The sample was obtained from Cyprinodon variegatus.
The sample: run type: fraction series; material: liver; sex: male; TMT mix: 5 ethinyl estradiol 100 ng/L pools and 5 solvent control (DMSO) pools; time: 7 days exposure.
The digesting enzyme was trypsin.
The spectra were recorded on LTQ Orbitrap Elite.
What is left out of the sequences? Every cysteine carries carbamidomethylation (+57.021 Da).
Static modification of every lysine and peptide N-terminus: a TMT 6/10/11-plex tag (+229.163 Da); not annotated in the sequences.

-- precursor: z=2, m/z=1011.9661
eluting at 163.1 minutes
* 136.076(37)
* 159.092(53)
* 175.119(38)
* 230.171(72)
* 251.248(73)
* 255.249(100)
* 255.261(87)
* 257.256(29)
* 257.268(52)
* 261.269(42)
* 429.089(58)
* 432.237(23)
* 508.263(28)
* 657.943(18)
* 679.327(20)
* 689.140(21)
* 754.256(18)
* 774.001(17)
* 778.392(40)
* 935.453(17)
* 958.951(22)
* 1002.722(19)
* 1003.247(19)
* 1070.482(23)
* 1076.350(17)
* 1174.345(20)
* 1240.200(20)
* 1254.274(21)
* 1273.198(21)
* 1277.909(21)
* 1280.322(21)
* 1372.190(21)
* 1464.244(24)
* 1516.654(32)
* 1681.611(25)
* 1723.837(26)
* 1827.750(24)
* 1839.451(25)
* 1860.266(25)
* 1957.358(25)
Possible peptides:
  YDGNVYENMFEWAR, probability 90%
Modified residues: only the fixed ones; Chemical formula: C89[13C]4H128N21[15N]O27S; Precursor error: +1.6 ppm; Backbone bonds with an ion: 5 of 13; Order not shown by the fragments: Y1-D2, G3-N4, Y6-E11, W12-A13
Assigned peaks: y1 (175.12) | y3 (432.24) | b2 (508.26) | b4 (679.33) | b5 (778.39) | immonium Y (136.08) | immonium W (159.09) | tag ion (230.17)